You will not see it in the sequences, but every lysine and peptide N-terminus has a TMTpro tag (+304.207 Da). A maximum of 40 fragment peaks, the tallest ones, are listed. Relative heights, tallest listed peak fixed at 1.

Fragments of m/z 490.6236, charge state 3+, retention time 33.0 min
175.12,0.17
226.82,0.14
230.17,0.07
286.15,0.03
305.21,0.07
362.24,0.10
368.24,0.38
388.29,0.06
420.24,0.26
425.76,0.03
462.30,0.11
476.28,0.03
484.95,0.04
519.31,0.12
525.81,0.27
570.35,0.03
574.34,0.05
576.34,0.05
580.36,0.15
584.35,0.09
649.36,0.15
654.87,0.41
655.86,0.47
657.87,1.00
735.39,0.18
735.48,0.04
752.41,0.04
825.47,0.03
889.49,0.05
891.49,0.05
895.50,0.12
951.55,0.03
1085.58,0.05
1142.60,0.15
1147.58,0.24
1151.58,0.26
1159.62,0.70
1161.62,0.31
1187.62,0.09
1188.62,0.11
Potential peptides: {"DVTDKQR": 0.99}
Modifications: only the fixed ones | Chemical formula: C50[13C]14H110N14[15N]4O20 | Bond coverage: 6 of 6 | Measured neutral mass: 1468.849 Da | Order not shown by the fragments: none
Explained peaks: 175.12 y1 +R | 735.48 y3 +KQ | 368.24 y3^2 | 425.76 y4^2 +D | 951.55 y5 +T | 476.28 y5^2 | 525.81 y6^2 +V | 420.24 b1 +D | 519.31 b2 +V | 735.39 b4 +TD | 584.35 b5^2 +K | 286.15 y2-NH3 | 484.95 precursor-NH3^3 | 305.21 tag ion

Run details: Protease for the digest: trypsin. The mass spectrometer used for acquisition was Orbitrap Fusion Lumos.